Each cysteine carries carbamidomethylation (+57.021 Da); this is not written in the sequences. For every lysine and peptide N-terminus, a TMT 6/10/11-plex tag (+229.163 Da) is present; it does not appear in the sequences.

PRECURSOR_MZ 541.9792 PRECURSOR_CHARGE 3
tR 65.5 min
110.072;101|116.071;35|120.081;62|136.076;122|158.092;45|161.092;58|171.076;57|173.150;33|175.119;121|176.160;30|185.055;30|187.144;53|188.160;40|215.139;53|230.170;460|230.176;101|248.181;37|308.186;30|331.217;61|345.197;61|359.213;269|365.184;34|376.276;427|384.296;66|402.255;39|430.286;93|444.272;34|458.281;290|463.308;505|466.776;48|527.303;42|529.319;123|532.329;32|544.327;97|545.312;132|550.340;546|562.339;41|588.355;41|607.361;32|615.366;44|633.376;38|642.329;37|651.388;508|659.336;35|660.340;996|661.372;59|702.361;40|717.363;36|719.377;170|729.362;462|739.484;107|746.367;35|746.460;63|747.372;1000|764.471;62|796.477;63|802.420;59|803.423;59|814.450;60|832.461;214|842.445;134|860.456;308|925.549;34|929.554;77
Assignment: EVSDSLLTSSK
Estimated confidence: 0.99
Calculated monoisotopic mass: 1622.9133 Da
Precursor error: +1.5 ppm
Explained intensity: 76%
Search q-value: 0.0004
What each peak is: 187.144 is int(LT-CO), 215.139 is int(LT), 230.170 is intact tag, 331.217 is a1+, 359.213 is b1+, 376.276 is y1+, 430.286 is a2+, 458.281 is b2+, 463.308 is y2+, 527.303 is b3-H2O+, 532.329 is y3-H2O+, 545.312 is b3+, 550.340 is y3+, 633.376 is y4-H2O+, 642.329 is b4-H2O+, 651.388 is y4+, 660.340 is b4+, 719.377 is a5+, 729.362 is b5-H2O+, 746.460 is y5-H2O+, 747.372 is b5+, 764.471 is y5+, 832.461 is a6+, 842.445 is b6-H2O+, 860.456 is b6+

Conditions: Sample organism: Homo sapiens. Sample details: run type: fraction series; material: cells; fraction: 4. Cleaved with trypsin. Fragment spectra were generated by HCD and measured on Q Exactive HF.